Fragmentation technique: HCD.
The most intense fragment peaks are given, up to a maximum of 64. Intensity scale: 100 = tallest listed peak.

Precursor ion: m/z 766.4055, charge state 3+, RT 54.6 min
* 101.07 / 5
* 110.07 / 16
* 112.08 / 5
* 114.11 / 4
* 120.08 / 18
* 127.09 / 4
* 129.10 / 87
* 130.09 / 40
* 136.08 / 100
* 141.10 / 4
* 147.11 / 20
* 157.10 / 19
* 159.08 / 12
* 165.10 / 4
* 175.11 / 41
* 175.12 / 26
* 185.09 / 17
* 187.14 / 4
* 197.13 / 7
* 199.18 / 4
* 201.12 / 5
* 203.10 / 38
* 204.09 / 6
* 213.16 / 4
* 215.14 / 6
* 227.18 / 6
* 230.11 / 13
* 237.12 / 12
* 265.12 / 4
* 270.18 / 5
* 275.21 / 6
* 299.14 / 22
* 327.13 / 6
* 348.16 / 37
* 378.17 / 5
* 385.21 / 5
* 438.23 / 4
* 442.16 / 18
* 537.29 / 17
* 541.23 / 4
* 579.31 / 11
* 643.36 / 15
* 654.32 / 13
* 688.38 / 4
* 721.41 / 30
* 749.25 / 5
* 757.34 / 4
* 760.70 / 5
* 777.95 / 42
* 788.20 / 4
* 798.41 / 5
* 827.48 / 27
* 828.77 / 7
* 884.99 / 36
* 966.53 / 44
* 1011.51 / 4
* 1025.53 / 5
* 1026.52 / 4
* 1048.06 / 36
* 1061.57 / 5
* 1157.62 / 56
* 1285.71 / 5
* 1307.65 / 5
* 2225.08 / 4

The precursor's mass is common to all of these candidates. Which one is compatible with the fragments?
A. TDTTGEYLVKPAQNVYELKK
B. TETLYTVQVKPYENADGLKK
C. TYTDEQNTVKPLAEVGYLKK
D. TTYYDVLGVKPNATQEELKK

It's D: TTYYDVLGVKPNATQEELKK. Looking at matched b and y ions, we get 2 for A, 2 for B, 4 for C and 13 for D.

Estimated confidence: 99%
Fragment annotation:
imm(Q): 101.07
y1-H2O: 129.10
y1-NH3: 130.09
imm(Y): 136.08
y1: 147.11
internal GV: 157.10
a2: 175.11
b2-H2O: 185.09
b2: 203.10
internal VL: 213.16
internal TQ: 230.11
internal TY-CO: 237.12
internal TY: 265.12
internal VLG: 270.18
y2: 275.21
internal YY-CO: 299.14
internal YY: 327.13
b3-H2O: 348.16
internal YDV: 378.17
internal DVLG: 385.21
internal YYD: 442.16
internal YYDV: 541.23
y10²⁺: 579.31
y11²⁺: 643.36
y13²⁺: 721.41
y14²⁺: 777.95
y15²⁺: 827.48
y16²⁺: 884.99
y17²⁺: 966.53
y18²⁺: 1048.06
y10: 1157.62
y11: 1285.71